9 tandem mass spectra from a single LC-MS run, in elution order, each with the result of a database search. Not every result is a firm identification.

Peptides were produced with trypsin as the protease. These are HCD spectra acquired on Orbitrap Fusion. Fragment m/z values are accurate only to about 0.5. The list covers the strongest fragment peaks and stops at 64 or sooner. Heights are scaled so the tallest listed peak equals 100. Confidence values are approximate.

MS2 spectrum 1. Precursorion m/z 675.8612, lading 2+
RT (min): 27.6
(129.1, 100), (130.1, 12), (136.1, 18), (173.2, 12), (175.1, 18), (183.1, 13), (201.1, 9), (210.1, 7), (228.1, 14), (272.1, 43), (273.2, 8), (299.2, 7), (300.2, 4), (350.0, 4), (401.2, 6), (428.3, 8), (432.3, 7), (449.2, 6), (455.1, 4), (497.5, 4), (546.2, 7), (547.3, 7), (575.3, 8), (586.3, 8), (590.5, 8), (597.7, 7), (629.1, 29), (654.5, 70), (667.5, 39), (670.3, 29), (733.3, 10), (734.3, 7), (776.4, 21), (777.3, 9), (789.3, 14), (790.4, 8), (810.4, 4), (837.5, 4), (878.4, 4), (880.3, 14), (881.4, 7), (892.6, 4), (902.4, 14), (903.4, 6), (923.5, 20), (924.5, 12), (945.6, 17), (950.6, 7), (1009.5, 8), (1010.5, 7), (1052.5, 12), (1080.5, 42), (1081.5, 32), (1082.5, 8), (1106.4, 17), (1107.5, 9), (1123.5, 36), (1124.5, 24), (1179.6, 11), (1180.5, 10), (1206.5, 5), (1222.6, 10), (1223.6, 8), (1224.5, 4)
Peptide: KVAEFFGK[+43.0058]EPR [90%]
Annotated peaks:
- 175.1: y1
- 272.1: y2
- 401.2: y3
- 776.4: y6
- 923.5: y7
- 1052.5: y8
- 1123.5: y9
- 1222.6: y10
- 228.1: b2
- 299.2: b3
- 428.3: b4
- 575.3: b5
- 950.6: b8
- 1106.4: y9-NH3
- 210.1: b2-H2O
- 547.3: a5
- 777.3: y6 13C
- 924.5: y7 13C
- 1107.5: y9-NH3 13C
- 1124.5: y9 13C
- 1223.6: y10 13C

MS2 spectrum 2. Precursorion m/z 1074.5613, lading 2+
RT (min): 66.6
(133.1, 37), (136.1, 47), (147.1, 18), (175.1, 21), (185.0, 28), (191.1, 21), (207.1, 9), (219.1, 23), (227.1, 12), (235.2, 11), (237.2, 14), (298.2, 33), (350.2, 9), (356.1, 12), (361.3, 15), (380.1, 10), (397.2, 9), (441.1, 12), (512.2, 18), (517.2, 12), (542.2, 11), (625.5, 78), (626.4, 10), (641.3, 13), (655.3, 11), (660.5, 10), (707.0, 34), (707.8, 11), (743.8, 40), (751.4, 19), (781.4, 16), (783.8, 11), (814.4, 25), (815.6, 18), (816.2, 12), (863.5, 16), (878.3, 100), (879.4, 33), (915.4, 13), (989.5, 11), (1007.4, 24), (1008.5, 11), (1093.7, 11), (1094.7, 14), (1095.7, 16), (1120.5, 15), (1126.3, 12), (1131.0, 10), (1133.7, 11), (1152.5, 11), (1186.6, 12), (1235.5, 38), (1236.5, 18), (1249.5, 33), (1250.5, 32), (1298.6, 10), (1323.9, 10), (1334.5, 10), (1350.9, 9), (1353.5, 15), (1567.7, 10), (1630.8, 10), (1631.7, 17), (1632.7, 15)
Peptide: YVPRAILVDLEPGTM[+15.9949]DSVR at M+1 [98%]
Annotated peaks:
- 175.1: y1
- 361.3: y3
- 878.3: y8
- 1007.4: y9
- 1120.5: y10
- 1235.5: y11
- 1334.5: y12
- 1631.7: y15
- 235.2: a2
- 879.4: y8 13C
- 1008.5: y9 13C
- 1236.5: y11 13C
- 1632.7: y15 13C

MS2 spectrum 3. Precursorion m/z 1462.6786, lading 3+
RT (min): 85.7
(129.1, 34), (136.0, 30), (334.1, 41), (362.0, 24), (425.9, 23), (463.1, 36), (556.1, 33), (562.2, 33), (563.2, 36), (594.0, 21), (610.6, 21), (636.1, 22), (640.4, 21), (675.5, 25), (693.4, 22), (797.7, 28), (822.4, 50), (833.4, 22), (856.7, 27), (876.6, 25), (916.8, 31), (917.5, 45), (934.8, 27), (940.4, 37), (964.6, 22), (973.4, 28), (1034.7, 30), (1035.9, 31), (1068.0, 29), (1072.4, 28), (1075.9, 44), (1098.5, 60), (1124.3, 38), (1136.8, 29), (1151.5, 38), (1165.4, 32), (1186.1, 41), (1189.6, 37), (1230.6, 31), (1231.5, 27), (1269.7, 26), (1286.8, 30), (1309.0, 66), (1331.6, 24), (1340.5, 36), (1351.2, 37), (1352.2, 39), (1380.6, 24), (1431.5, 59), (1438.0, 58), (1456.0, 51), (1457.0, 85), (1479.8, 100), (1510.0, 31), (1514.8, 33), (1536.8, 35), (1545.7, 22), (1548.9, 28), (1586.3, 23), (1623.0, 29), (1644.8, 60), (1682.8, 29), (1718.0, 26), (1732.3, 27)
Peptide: FWEVISDEHGIDPTGTYHGDSDLQLDRISVYYN[+0.9840]EATGGK [45%]; or FWEVISDEHGIDPTGTYHGDSDLQ[+0.9840]LDRISVYYNEATGGK [5%]
The doubt is over which residue is modified.
Annotated peaks (best match):
- 362.0: y4
- 1189.6: y11
- 964.6: y17²⁺
- 1151.5: y21²⁺
- 1352.2: y24²⁺
- 1380.6: y25²⁺
- 1431.5: y26²⁺
- 1479.8: y27²⁺
- 334.1: b2
- 463.1: b3
- 675.5: b5
- 1286.8: b23²⁺
- 129.1: y1-H2O
- 562.2: y6 or b4
- 1269.7: y35-H2O³⁺ or b33-H2O³⁺
- 136.0: imm. Y

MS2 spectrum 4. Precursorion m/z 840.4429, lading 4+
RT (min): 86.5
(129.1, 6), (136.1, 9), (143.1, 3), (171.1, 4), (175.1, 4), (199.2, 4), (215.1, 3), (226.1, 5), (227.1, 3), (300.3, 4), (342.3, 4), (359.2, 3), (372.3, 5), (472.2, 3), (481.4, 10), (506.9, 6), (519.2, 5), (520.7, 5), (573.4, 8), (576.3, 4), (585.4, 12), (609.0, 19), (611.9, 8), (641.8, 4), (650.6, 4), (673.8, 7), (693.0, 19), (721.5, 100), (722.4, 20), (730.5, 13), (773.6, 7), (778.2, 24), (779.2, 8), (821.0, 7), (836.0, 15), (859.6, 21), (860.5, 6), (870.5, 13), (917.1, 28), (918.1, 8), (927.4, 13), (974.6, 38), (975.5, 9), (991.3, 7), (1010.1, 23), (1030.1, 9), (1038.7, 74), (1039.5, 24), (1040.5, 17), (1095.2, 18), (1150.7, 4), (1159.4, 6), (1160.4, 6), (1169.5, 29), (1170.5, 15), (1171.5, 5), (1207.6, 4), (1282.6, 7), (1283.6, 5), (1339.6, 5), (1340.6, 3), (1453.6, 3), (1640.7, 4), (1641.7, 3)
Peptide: GSELDRVLGLELGADDYLPKPFNDRELVAR at M+1 [90%]
Annotated peaks:
- 175.1: y1
- 372.3: y6²⁺
- 609.0: y10²⁺
- 721.5: y12²⁺
- 778.2: y13²⁺
- 859.6: y14²⁺
- 917.1: y15²⁺
- 611.9: y15³⁺
- 974.6: y16²⁺
- 1010.1: y17²⁺
- 673.8: y17³⁺
- 1038.7: y18²⁺
- 693.0: y18³⁺
- 1095.2: y19²⁺
- 730.5: y19³⁺
- 1159.4: y20²⁺
- 773.6: y20³⁺
- 991.3: y26³⁺
- 870.5: b8
- 927.4: b9
- 520.7: b10²⁺
- 1169.5: b11
- 585.4: b11²⁺
- 1282.6: b12
- 641.8: b12²⁺
- 1339.6: b13
- 1640.7: b16
- 821.0: b16²⁺
- 1150.7: y20-H2O²⁺
- 359.2: a4
- 836.0: precursor-H2O⁴⁺
- 136.1: imm. Y
- 1170.5: b11 13C
- 1283.6: b12 13C
- 1340.6: b13 13C
- 1641.7: b16 13C

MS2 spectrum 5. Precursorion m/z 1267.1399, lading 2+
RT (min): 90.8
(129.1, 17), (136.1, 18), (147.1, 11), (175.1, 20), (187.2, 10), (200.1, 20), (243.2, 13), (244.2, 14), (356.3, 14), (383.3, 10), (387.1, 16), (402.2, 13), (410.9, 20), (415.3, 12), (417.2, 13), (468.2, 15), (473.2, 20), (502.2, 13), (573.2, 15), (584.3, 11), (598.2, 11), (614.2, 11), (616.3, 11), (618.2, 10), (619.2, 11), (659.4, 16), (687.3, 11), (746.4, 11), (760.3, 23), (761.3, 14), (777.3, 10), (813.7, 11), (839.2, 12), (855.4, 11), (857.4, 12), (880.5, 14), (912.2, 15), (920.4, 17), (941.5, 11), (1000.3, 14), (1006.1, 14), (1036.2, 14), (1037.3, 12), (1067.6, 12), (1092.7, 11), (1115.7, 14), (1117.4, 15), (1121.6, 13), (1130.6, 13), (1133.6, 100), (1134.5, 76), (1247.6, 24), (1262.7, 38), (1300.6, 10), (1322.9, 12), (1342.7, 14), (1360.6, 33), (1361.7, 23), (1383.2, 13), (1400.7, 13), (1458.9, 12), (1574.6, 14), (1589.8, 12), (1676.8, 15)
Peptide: IELSSAQQTDVN[+0.9840]LPYITADATGPK [60%]
Annotated peaks:
- 147.1: y1
- 244.2: y2
- 402.2: y4
- 473.2: y5
- 659.4: y7
- 760.3: y8
- 1133.6: y11
- 1361.7: y13
- 1676.8: y16
- 243.2: b2
- 356.3: b3
- 857.4: b8
- 1400.7: b13
- 129.1: y1-H2O
- 855.4: y9-H2O
- 941.5: b9-NH3
- 415.3: a4
- 502.2: a5
- 573.2: a6
- 136.1: imm. Y
- 761.3: y8 13C
- 1134.5: y11 13C

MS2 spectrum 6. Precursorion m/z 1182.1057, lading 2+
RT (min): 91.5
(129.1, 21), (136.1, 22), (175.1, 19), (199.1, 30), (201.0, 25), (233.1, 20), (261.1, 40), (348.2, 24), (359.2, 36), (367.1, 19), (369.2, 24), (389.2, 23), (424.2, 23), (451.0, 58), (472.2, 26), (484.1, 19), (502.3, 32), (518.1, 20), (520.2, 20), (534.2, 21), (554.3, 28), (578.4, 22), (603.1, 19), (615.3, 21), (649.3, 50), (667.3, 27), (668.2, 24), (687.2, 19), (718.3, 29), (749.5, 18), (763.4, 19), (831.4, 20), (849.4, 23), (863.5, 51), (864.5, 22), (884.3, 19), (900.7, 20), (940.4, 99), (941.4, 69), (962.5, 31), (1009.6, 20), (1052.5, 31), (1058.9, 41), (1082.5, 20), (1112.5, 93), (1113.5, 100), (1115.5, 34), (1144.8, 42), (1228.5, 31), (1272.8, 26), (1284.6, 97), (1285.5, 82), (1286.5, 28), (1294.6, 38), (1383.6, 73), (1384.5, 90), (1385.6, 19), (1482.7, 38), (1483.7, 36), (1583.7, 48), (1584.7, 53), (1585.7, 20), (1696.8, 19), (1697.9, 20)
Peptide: IFSFTALTVVGDGN[+0.9840]GRVGFGYGK [90%]
Annotated peaks:
- 367.1: y3
- 424.2: y4
- 940.4: y9
- 1112.5: y11
- 1284.6: y13
- 1383.6: y14
- 1482.7: y15
- 1583.7: y16
- 1696.8: y17
- 849.4: y17²⁺
- 884.3: y18²⁺
- 1052.5: y21²⁺
- 261.1: b2
- 348.2: b3
- 667.3: b6
- 129.1: y1-H2O
- 578.4: b5-H2O
- 649.3: b6-H2O
- 763.4: b7-NH3
- 863.5: b8-H2O
- 962.5: b9-H2O
- 233.1: a2
- 136.1: imm. Y
- 864.5: b8-H2O 13C
- 941.4: y9 13C
- 1285.5: y13 13C
- 1483.7: y15 13C
- 1584.7: y16 13C
- 1697.9: y17 13C

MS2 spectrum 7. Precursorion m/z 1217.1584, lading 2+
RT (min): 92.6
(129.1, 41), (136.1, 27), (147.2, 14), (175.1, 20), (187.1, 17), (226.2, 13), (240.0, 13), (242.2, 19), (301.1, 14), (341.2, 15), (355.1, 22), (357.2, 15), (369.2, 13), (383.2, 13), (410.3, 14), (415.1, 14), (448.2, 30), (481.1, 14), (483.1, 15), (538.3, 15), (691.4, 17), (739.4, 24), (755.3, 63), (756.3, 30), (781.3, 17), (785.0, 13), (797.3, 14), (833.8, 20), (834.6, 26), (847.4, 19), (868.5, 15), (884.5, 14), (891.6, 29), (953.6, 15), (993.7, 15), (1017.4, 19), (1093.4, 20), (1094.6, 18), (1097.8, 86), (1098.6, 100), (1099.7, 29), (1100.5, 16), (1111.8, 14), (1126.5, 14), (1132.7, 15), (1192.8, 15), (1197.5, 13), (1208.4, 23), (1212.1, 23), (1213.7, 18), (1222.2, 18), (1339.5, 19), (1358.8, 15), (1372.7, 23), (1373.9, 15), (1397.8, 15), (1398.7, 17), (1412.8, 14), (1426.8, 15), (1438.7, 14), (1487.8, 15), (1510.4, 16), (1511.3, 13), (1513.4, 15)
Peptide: QILLGPNTGLSGGMPGALPPLPGKM[+15.9949] at M+1 [30%]; or QILLGPNTGLSGGMPGALPPLP[+15.9949]GKM at M+1 [15%]
The doubt is over which residue is modified.
Annotated peaks (best match):
- 448.2: y4
- 755.3: y7
- 868.5: y8
- 1093.4: y11
- 242.2: b2
- 355.1: b3
- 1208.4: b13
- 1339.5: b14
- 756.3: y7 13C

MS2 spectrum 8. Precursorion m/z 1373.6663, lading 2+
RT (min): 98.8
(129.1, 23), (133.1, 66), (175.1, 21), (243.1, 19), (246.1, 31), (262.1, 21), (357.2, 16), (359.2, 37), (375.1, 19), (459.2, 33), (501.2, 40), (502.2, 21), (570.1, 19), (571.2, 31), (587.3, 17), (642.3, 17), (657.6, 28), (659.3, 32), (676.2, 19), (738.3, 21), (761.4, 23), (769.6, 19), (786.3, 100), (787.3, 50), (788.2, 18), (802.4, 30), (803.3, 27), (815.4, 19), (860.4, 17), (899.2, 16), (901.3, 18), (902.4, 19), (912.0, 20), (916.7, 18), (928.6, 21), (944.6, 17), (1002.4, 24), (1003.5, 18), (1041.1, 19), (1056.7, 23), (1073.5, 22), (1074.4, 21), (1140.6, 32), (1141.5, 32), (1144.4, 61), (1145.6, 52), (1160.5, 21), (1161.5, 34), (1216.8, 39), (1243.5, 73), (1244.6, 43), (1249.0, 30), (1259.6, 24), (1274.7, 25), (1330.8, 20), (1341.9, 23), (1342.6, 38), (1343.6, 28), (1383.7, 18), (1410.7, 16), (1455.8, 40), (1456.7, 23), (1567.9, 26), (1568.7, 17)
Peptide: NMITGAAQ[+0.9840]M[+15.9949]DGAILVVAATDGPMPQTR [90%]; or NMITGAAQM[+15.9949]DGAILVVAATDGPMPQTR at M+1 [5%]
Annotated peaks (best match):
- 175.1: y1
- 501.2: y4
- 786.3: y7
- 901.3: y8
- 1002.4: y9
- 1073.5: y10
- 1144.4: y11
- 1243.5: y12
- 1342.6: y13
- 1455.8: y14
- 246.1: b2
- 359.2: b3
- 659.3: b7
- 570.1: b6-H2O
- 571.2: b6-NH3
- 642.3: b7-NH3
- 1160.5: b12-H2O
- 787.3: y7 13C
- 1003.5: y9 13C
- 1145.6: y11 13C
- 1244.6: y12 13C
- 1343.6: y13 13C
- 1456.7: y14 13C

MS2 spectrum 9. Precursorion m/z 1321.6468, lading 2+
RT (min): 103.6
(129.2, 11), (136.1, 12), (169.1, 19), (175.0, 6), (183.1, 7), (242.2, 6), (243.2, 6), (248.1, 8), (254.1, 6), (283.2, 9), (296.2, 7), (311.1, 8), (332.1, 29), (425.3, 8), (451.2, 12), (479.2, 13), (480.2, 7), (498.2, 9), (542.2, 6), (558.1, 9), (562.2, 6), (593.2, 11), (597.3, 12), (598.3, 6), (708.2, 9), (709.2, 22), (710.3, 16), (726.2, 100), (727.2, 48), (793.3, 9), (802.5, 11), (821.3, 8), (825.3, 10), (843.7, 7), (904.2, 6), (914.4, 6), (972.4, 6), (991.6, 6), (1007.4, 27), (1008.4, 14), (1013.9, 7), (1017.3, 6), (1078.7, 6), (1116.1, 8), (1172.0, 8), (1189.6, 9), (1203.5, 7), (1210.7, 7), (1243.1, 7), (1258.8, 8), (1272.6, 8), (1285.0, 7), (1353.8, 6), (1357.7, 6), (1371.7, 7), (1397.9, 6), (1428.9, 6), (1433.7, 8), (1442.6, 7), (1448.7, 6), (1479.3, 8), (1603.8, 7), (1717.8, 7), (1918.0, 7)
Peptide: KTAEDYLGEPVTEAVITVPAYFND [90%]
Annotated peaks:
- 248.1: y2
- 558.1: y4
- 726.2: y6
- 825.3: y7
- 708.2: b6
- 821.3: b7
- 1007.4: b9
- 1203.5: b11
- 1433.7: b13
- 1603.8: b15
- 802.5: b15²⁺
- 709.2: y6-NH3
- 1918.0: y18-NH3
- 283.2: b3-H2O
- 793.3: a7
- 136.1: imm. Y
- 727.2: y6 13C
- 1008.4: b9 13C